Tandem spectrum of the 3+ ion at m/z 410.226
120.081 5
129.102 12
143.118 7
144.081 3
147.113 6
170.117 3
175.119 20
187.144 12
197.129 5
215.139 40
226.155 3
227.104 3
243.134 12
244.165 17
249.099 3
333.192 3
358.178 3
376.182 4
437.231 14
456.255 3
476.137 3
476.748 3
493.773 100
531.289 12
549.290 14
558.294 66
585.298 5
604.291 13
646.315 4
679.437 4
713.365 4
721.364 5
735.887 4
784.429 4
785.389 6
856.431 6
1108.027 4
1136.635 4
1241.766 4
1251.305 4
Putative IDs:
* LELARDEQVR (99%)
Formula: C51H89N17O18
Calculated monoisotopic mass: 1227.6571 Da
Matched intensity: 67%
Bonds covered: 6 of 9
Neutral mass: 1227.656 Da
Residues whose order the peaks leave open: A4-R5, E7-V9
Fragment assignments:
493.773,y8++
558.294,y9++
215.139,a2
175.119,y1
549.290,y9-H2O++
437.231,y7++
243.134,b2
531.289,y4
856.431,y7-NH3
785.389,y6-NH3
646.315,y5
456.255,LARD internal

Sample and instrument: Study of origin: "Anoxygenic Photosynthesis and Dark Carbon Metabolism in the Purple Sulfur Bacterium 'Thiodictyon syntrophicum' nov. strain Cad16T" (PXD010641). The biological source of the sample is Candidatus Thiodictyon syntrophicum str. Cad16. Conditions of this sample: strain: Cad16T; genome: GCA_002813775.1; material: cells from in situ dialysis bag culture; medium: autotrophic Pfennig's medium II; setting: Lake Cadagno chemocline, in situ. Enzyme used for proteolysis: trypsin. For these measurements the instrument was Q Exactive and fragmentation was done by HCD.